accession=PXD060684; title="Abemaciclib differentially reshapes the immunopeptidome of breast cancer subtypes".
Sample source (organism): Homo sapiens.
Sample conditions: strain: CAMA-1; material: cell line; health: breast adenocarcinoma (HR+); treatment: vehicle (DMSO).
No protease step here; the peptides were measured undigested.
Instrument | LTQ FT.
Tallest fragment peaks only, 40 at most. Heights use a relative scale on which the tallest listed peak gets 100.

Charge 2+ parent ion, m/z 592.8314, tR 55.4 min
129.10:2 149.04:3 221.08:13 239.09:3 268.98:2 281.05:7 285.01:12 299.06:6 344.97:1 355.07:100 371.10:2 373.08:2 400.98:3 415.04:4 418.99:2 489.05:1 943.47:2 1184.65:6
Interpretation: KIIIDKEYY
Confidence in the match: 60%
Observed mass: 1183.648 Da
Peak identities: y7 (943.47), prec (1184.65)